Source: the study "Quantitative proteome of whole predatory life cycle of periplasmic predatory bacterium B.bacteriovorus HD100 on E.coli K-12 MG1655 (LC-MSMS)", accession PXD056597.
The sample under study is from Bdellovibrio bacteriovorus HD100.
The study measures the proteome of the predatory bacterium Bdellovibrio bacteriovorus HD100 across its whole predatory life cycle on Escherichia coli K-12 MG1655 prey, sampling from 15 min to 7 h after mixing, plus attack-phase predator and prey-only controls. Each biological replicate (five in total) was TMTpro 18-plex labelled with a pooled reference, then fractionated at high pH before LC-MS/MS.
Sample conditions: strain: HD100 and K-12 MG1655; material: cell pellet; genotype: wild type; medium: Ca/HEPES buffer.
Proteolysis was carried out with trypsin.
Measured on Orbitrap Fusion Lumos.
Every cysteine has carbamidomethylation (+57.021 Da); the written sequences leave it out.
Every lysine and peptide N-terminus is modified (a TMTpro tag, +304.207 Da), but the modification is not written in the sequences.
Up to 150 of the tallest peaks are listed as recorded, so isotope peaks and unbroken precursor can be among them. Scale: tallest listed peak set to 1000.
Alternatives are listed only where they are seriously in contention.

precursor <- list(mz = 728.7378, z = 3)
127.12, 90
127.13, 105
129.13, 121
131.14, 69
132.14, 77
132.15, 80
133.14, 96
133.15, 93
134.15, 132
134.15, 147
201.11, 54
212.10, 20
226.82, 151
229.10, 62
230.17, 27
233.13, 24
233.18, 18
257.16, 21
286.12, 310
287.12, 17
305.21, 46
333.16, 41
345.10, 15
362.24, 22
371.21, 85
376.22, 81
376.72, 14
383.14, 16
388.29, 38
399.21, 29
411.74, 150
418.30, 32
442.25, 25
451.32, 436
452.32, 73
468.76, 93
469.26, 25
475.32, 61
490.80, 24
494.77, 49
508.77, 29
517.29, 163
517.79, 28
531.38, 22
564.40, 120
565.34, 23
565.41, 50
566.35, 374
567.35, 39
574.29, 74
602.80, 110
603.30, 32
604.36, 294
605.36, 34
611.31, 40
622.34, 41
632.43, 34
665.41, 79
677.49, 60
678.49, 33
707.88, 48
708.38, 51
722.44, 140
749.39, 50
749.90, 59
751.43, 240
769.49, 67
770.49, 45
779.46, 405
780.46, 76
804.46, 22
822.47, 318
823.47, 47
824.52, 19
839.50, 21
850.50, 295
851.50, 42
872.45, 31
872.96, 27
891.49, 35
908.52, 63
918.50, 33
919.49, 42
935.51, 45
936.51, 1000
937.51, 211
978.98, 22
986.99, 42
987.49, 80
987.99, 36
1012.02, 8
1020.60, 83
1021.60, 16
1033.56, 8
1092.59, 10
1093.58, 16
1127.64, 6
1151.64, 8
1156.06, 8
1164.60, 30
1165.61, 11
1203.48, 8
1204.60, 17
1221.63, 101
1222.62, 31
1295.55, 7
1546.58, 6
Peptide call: GLEFANPMGIAGGVDK
Conf.: 99%
Next best: -
Chemical formula: C85[13C]14H160N20[15N]4O28S | Calculated mass: 2183.1906 Da | Explained intensity: 72% | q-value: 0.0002 | Protein match: Dihydroorotate dehydrogenase (quinone) (pyrD, Q6MPX3) | Observed mass: 2183.192 Da
Peak identities:
- y1, 451.32
- y2, 566.35
- y3, 665.41
- y4, 722.44
- y5, 779.46
- y6, 850.50
- y8, 1020.60
- y9, 1151.64
- b1, 362.24
- b2, 475.32
- b3, 604.36
- b4, 751.43
- b5, 822.47
- b6, 936.51
- b7, 1033.56
- b8, 1164.60
- b9, 1221.63
- y12-H2O(2+), 708.38
- b5-H2O, 804.46
- b6-H2O, 918.50
- b6-NH3, 919.49
- b9-NH3, 1204.60
- a6, 908.52
- internal PM-CO, 201.11
- internal NP, 212.10
- internal PM, 229.10
- internal PMG, 286.12
- internal FAN, 333.16
- internal PMGI, 399.21
- intact tag, 305.21
- reporter, 127.12
- reporter, 127.13
- reporter, 129.13
- reporter, 131.14
- reporter, 132.14
- reporter, 132.15
- reporter, 133.14
- reporter, 133.15
- reporter, 134.15
- reporter, 134.15
- internal PMG+i, 287.12
- y1+i, 452.32
- y2+i, 567.35
- b3+i, 605.36
- y5+i, 780.46
- b5+i, 823.47
- y6+i, 851.50
- b6+i, 937.51
- y8+i, 1021.60
- b8+i, 1165.61
- b9+i, 1222.62